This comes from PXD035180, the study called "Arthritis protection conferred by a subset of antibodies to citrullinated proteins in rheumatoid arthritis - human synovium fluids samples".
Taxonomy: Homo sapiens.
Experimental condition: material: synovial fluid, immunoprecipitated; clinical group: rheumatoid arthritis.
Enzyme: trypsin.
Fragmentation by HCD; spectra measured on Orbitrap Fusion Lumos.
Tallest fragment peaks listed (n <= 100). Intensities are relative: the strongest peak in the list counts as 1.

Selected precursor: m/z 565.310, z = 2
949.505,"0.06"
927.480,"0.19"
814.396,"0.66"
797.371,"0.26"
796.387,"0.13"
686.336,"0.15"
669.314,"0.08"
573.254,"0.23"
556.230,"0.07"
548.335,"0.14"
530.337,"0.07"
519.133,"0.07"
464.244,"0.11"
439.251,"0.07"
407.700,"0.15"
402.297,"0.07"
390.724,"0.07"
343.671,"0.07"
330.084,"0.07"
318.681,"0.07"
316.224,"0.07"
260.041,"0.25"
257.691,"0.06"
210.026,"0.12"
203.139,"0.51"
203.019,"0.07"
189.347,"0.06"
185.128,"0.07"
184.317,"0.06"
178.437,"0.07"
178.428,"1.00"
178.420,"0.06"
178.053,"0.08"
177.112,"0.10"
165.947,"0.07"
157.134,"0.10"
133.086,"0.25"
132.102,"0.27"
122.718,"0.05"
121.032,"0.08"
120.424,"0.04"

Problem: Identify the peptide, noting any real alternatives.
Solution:
#1 ITENDIQIAL, probability 0.99

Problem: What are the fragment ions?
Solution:
mz,ion
132.102,y1+
203.139,y2+
316.224,y3+
573.254,b5+
686.336,b6+
814.396,b7+
927.480,b8+
185.128,y2-H2O+
556.230,b5-NH3+
669.314,b6-NH3+
796.387,b7-H2O+
797.371,b7-NH3+